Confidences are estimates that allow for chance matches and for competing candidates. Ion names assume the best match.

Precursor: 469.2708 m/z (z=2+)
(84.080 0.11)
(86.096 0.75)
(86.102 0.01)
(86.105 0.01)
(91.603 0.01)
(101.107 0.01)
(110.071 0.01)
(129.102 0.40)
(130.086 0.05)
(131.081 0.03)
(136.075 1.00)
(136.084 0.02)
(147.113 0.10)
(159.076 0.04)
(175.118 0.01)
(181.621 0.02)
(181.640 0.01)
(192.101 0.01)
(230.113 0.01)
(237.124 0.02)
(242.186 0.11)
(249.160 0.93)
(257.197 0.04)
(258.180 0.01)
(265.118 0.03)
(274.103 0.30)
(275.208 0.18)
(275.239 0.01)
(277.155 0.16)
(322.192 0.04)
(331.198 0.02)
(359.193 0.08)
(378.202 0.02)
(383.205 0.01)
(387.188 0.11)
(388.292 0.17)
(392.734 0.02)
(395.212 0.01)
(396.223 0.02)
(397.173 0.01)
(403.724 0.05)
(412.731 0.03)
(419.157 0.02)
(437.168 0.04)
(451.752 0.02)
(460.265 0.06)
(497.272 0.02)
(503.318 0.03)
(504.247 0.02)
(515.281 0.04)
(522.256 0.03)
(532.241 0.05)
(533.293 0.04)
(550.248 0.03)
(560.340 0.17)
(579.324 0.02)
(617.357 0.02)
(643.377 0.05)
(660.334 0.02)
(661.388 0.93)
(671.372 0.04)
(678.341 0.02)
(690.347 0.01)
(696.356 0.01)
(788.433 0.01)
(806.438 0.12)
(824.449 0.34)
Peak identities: y1 (147.11); y2 (275.21); y3 (388.29); y4 (503.32); y5 (560.34); y6 (661.39); y6++ (331.20); y7 (824.45); y7++ (412.73); b2 (277.16); b3 (378.20); b5 (550.25); b7++ (396.22); y1-H2O (129.10); y1-NH3 (130.09); y2-H2O (257.20); y2-NH3 (258.18); y6-H2O (643.38); y6-H2O++ (322.19); y7-H2O (806.44); y7-H2O++ (403.72); b5-H2O (532.24); a2 (249.16); a5 (522.26); precursor-H2O++ (460.27); TG-CO internal (131.08); TG internal (159.08); YT-CO internal (237.12); LK internal (242.19); YT internal (265.12); TGD internal (274.10); TGDL internal (387.19); YTGD internal (437.17); immonium K-NH3 (84.08); immonium L/I (86.10); immonium K (101.11); immonium Y (136.08)
ID: LYTGDLKK, probability 99%
Elemental formula: C43H72N10O13 | Theoretical neutral mass: 936.5280 Da | Precursor mass error: -1.0 ppm | Bond coverage: 7 of 7 | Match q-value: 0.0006 | Measured neutral mass: 936.527 Da | Order taken from the database: none

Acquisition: Source species: Arabidopsis thaliana. Experimental condition: genotype: DCS1 overexpression (YFP tag); treatment: immunoprecipitation bait DCS1 (YFP tag). The digest was prepared with trypsin. Which instrument and fragmentation? Orbitrap Fusion and HCD.